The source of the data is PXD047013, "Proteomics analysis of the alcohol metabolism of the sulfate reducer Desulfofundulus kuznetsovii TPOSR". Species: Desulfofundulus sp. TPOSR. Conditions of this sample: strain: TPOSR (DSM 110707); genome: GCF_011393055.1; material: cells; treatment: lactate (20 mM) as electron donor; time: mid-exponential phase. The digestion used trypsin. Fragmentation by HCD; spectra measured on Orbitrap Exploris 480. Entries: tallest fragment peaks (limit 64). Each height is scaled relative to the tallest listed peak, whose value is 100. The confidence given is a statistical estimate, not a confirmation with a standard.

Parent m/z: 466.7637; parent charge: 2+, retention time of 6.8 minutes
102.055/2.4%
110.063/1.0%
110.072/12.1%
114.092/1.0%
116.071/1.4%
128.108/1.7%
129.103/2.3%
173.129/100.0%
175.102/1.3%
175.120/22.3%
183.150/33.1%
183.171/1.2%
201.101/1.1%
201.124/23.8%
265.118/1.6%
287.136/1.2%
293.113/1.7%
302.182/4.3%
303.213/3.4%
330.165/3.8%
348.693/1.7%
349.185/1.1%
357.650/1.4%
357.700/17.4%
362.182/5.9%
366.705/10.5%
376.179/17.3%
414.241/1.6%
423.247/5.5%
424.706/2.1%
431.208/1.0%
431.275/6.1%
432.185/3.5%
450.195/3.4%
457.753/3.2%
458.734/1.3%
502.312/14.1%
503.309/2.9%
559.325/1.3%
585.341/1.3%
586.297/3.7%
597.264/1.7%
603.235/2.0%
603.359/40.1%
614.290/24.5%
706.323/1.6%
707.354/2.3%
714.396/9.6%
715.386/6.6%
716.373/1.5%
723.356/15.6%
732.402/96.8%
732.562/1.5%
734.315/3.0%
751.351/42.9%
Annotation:
m/z 175.120: y1
m/z 303.213: y2
m/z 431.275: y3
m/z 502.312: y4
m/z 603.359: y5
m/z 302.182: y5 2+
m/z 732.402: y6
m/z 366.705: y6 2+
m/z 423.247: y7 2+
m/z 201.124: b2
m/z 330.165: b3
m/z 714.396: y6-H2O
m/z 357.700: y6-H2O 2+
m/z 173.129: a2
m/z 457.753: precursor-H2O 2+
m/z 102.055: imm. E
Interpretation: SIETAQKR [0.99]
Share of listed intensity explained: 63%
Bond coverage: 7 of 7
Observed mass: 931.513 Da
Residues the ladder does not order: none